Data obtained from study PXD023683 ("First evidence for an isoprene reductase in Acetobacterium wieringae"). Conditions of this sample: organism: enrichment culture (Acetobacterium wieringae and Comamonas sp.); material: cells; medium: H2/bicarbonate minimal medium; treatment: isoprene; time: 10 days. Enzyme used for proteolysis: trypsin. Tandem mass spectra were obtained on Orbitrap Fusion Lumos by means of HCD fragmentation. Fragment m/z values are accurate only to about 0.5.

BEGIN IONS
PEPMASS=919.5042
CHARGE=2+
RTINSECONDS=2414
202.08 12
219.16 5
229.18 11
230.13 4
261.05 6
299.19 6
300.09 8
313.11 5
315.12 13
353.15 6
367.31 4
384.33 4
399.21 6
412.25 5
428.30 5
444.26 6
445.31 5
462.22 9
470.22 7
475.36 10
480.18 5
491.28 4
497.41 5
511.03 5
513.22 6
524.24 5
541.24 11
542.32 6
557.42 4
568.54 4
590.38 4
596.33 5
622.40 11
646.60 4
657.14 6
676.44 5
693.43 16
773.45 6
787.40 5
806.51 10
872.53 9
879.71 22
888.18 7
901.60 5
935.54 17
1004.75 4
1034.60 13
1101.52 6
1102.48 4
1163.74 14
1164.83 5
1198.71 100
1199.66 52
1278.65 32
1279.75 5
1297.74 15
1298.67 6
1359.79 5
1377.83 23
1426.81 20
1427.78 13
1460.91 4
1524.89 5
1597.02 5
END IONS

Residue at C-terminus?
Arginine, i.e. R.

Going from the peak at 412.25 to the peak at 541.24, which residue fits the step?
Gap: 128.99 | Match: glutamate (E) | Residue mass: 129.04

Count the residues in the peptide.
A total of 18 residues.

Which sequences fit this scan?
AAVGIEVPNDVSEIVGLR [confident, 99%]

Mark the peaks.
299.19 b4 | 384.33 a5 | 412.25 b5 | 444.26 y4 | 541.24 b6 | 557.42 y5 | 622.40 b7-H2O | 773.45 y7 | 872.53 y8 | 1101.52 y10 | 1102.48 y10 isotope | 1198.71 y11 | 1199.66 y11 isotope | 1297.74 y12 | 1298.67 y12 isotope | 1377.83 b14-NH3 | 1426.81 y13 | 1427.78 y13 isotope | 1597.02 y15

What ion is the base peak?
Ion y11 is the peak at m/z 1198.71: the last 11 residues (PNDVSEIVGLR), charge 1+.

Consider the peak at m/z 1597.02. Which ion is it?
The signal at m/z 1597.02 is annotated y15: the last 15 residues (GIEVPNDVSEIVGLR), charge 1+.

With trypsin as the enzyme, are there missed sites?
Missed cleavages: none.